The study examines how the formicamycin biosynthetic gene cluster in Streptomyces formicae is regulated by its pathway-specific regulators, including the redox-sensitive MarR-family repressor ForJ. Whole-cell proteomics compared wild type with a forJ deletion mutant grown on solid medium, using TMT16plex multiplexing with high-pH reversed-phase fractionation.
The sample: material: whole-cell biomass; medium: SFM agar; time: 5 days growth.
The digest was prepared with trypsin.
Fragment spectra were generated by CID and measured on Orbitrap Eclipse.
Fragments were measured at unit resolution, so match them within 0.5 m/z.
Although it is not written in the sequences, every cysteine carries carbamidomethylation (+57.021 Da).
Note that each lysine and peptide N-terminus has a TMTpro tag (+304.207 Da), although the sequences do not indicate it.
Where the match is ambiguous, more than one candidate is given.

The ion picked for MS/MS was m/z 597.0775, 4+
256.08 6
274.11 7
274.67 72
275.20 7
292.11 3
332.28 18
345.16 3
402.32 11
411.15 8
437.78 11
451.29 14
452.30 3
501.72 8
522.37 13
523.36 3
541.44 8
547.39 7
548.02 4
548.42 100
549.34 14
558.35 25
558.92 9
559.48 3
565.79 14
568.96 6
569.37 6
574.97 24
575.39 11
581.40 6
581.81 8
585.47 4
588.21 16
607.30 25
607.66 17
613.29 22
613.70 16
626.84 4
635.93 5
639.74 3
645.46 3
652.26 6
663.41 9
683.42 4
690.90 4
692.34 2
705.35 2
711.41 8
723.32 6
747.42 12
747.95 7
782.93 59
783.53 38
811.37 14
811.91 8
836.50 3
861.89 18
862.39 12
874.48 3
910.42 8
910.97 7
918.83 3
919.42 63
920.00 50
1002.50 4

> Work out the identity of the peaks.
y1 at 451.29, y2 at 548.42, y2++ at 274.67, y3 at 663.41, y3++ at 332.28, y5++ at 411.15, y10++ at 635.93, y11++ at 692.34, b4 at 711.41, b6 at 1002.50, b10++ at 690.90, b12++ at 782.93, b13++ at 811.37, b14++ at 861.89, b15++ at 919.42, b9-H2O++ at 613.29, b15-H2O++ at 910.42, y2 13C at 549.34

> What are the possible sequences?
FMGAYQLAGHLAGTDPK
Confidence: 0.99